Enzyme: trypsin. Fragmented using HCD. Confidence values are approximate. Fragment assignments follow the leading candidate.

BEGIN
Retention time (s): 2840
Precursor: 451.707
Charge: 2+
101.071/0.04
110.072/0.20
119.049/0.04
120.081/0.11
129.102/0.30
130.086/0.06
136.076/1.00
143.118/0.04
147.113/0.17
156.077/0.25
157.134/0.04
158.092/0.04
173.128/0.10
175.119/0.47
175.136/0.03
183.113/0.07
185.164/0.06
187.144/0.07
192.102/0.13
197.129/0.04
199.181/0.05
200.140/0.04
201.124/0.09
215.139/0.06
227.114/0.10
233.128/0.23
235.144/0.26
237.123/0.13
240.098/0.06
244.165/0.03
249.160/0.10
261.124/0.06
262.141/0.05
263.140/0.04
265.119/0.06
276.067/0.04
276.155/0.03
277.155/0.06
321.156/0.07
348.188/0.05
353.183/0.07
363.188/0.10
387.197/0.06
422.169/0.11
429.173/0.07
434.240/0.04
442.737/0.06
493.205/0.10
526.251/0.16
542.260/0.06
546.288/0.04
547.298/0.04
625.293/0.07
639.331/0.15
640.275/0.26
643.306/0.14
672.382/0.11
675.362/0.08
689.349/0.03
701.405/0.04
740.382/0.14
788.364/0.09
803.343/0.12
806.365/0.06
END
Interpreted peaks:
- 147.113: y1
- 262.141: y2
- 422.169: y3
- 493.205: y4
- 640.275: y5
- 803.343: y6
- 263.140: b2
- 129.102: y1-H2O
- 130.086: y1-NH3
- 235.144: a2
- 120.081: immonium F
- 136.076: immonium Y
Best candidate: VYFAC[Carbamidomethyl]DK
Match probability: 99%
Alternatives: none in contention
Explained intensity: 37%; Bonds covered: 6 of 6; Neutral mass: 901.399 Da; Specificity: one end was not made by the enzyme; Order taken from the database: none